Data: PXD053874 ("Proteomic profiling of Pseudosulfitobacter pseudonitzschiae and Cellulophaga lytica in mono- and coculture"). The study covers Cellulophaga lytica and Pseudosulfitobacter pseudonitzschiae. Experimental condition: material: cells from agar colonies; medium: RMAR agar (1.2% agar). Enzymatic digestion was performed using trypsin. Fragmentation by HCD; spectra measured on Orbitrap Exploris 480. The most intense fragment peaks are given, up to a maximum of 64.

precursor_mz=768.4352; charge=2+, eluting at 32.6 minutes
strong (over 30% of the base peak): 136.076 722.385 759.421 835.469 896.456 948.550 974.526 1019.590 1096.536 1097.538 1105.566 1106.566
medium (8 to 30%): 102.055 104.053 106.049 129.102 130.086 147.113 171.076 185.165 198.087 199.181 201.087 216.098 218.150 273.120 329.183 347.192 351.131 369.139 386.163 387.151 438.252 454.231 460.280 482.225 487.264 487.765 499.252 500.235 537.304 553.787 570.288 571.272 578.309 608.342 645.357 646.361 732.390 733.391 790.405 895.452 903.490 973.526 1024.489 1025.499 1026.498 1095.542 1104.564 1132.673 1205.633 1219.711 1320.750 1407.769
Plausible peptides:
- QSTSIAILNANYIK (90%)
Modified residues: none
Intensity explained: 41%
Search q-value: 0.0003
From protein: Glycine dehydrogenase (decarboxylating) (gcvP, F0RED0)
Location: 772-785
Organism: Cellulophaga lytica
Measured neutral mass: 1534.856 Da
What each peak is: 129.10 is y1-H2O | 130.09 is y1-NH3 | 136.08 is Imm-Y | 147.11 is y1 | 198.09 is b2-H2O | 216.10 is b2 | 386.16 is b4-H2O | 387.15 is b4-NH3 | 499.25 is b5-H2O | 500.24 is b5-NH3 | 537.30 is y4 | 570.29 is b6-H2O | 571.27 is b6-NH3 | 608.34 is y5 | 722.39 is y6 | 759.42 is precursor-H2O^2 | 835.47 is y7 | 948.55 is y8 | 1019.59 is y9 | 1132.67 is y10 | 1219.71 is y11 | 1320.75 is y12